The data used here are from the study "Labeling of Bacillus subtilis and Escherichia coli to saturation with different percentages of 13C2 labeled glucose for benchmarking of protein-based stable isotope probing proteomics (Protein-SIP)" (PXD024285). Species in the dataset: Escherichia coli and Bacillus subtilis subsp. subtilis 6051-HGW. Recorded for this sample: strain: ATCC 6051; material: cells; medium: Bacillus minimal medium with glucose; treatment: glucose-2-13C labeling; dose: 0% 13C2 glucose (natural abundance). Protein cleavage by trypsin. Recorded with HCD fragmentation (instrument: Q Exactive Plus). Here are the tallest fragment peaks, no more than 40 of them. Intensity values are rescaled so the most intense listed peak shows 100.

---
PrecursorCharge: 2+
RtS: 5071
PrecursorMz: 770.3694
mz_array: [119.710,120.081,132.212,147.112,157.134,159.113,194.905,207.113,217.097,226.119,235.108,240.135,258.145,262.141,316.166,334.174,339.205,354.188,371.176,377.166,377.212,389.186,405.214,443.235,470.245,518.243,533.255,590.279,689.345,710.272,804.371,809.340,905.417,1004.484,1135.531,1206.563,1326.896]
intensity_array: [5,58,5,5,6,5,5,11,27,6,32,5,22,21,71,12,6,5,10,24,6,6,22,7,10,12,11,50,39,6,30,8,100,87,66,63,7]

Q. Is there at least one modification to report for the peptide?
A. Modifications to report: none.

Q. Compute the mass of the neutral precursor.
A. It is 1538.724 Da, since (m/z − 1.00728) × 2 gives that value.

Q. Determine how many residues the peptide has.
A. 15 residues in total.

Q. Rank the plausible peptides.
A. {"FSVAMVTDVGGVDDK": 0.99}

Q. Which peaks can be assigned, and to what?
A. 905.417: y9 | 1004.484: y10 | 316.166: b3-18 | 1135.531: y11 | 1206.563: y12 | 120.081: imm F | 590.279: y6 | 689.345: y7 | 235.108: b2 | 804.371: y8 | 217.097: b2-18 | 377.166: y3 | 258.145: internal SVA | 405.214: b4 | 262.141: y2 | 334.174: b3 | 518.243: b5-18 | 207.113: a2 | 533.255: y5 | 389.186: internal SVAM | 240.135: internal SVA-18 | 147.112: y1

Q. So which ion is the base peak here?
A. The ion observed at m/z 905.417 is y9. It represents the last 9 residues (TDVGGVDDK), charge 1+.

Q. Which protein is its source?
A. ABC transporter guanosine-binding protein NupN (nupN, O05252, Bacillus subtilis), residues 39 to 53.

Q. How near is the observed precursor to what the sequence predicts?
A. Calculated m/z: 770.3716; error: -2.9 ppm.

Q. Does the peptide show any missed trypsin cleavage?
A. Missed sites: 0.